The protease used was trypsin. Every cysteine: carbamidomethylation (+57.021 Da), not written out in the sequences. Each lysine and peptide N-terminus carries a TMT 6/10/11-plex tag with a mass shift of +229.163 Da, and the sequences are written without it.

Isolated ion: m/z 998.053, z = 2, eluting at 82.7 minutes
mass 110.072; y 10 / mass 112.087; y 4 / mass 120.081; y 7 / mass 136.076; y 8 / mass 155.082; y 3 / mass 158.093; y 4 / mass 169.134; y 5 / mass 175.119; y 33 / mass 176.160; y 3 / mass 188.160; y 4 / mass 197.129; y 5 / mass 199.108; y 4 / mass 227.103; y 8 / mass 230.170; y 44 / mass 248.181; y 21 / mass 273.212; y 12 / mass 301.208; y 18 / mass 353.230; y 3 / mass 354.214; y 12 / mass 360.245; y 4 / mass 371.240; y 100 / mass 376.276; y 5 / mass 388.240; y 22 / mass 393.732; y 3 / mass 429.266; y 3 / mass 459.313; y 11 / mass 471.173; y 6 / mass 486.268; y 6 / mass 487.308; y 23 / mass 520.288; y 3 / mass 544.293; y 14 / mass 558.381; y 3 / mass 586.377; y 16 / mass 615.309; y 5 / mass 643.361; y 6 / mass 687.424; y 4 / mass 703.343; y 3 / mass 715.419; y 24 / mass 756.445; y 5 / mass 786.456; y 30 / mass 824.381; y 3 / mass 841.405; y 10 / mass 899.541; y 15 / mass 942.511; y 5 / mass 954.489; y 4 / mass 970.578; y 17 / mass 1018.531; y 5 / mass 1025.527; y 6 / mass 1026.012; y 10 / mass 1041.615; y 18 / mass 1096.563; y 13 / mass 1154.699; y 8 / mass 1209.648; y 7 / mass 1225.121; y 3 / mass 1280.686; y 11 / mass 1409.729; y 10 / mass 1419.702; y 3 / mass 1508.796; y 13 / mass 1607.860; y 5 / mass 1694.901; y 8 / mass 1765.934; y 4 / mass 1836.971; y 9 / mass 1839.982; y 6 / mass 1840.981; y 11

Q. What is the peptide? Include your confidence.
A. ASVVEAIAALPEEDPVR (almost certain)

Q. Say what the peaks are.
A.
- y3, 371.240
- intact tag, 230.170
- y1, 175.119
- b6, 786.456
- b5, 715.419
- b3, 487.308
- b2, 388.240
- b1, 301.208
- b9, 1041.615
- b8, 970.578
- b4, 586.377
- b7, 899.541
- y10, 1096.563
- y14, 1508.796
- y3-NH3, 354.214
- a1, 273.212
- a3, 459.313
- y12, 1280.686
- y13, 1409.729
- y7, 841.405
- y16, 1694.901
- b10, 1154.699
- int(PE), 227.103
- y11, 1209.648
- int(PEED), 471.173
- y9, 1025.527
- y4, 486.268
- int(PV), 197.129
- int(PV-CO), 169.134
- y5, 615.309
- y15, 1607.860
- int(PE-CO), 199.108
- y8, 954.489
- y1-NH3, 158.093
- a5, 687.424
- a2, 360.245
- immonium R-NH3, 112.087
- y3-H2O, 353.230
- y7-NH3, 824.381
- a4, 558.381

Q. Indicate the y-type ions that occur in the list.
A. y1, y3, y4, y5, y7, y8, y9, y10, y11, y12, y13, y14, y15 and y16.

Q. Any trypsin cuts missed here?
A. No missed cleavages.